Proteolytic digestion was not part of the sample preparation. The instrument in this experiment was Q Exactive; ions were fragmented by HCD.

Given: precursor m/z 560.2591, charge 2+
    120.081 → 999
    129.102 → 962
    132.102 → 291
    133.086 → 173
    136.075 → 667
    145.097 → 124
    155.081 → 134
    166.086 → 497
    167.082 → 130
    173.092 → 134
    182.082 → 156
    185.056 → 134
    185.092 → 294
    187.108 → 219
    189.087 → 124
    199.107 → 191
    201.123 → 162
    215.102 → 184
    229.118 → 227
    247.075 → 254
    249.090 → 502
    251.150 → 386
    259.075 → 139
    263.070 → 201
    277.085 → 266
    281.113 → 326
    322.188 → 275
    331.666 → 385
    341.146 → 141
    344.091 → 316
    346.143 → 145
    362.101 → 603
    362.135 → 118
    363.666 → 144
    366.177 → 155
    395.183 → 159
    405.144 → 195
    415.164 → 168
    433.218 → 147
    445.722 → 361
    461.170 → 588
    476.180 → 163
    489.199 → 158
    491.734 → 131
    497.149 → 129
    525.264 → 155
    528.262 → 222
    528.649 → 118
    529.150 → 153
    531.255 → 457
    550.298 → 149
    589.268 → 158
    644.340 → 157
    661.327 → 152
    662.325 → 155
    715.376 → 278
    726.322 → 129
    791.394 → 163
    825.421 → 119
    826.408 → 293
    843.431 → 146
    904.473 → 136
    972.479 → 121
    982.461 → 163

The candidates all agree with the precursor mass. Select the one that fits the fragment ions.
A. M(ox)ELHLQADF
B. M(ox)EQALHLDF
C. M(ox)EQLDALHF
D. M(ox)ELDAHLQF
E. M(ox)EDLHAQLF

Option B, M(ox)EQALHLDF.

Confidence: secure, 99%
Peak identities: 166.086 y1 | 281.113 y2 | 531.255 y4 | 644.340 y5 | 715.376 y6 | 843.431 y7 | 972.479 y8 | 277.085 b2 | 405.144 b3 | 476.180 b4 | 589.268 b5 | 726.322 b6 | 363.666 b6^2+ | 825.421 y7-H2O | 826.408 y7-NH3 | 259.075 b2-H2O | 341.146 b3-CH4SO | 525.264 b5-CH4SO | 662.325 b6-CH4SO | 249.090 a2 | 528.262 precursor-CH4SO^2+ | 322.188 int. ALH | 366.177 int. HLD | 120.081 imm. F